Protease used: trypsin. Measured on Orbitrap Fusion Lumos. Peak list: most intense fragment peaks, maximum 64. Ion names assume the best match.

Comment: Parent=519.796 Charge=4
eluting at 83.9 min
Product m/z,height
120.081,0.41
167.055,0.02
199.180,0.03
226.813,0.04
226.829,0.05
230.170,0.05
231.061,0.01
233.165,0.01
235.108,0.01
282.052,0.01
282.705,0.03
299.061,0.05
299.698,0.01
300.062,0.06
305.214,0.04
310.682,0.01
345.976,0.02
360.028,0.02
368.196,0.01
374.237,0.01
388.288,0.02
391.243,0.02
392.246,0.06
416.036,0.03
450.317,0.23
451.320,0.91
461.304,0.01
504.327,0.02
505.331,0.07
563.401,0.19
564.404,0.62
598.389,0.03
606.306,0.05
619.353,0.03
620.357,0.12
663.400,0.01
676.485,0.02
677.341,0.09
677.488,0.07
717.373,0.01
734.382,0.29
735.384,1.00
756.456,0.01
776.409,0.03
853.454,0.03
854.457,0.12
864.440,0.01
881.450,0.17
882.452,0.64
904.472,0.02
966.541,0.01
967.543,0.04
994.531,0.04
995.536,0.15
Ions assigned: immonium F = 120.081, y2 2+ = 299.698, whole tag = 305.214, y1 = 451.320, y2 = 598.389, b3 = 606.306, b4 = 677.341, y4 = 756.456, b5 = 776.409, b6 = 904.472
Sequence: (tmtpro)-EGDAVQLVGFGTFK(tmtpro)
Match confidence: 0.99
Also possible: nothing close
Chemical formula: C83[13C]14H152N18[15N]4O27
Intensity explained: 26%
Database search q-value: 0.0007
Residues whose order the peaks leave open: E1-D3, L7-F10, G11-T12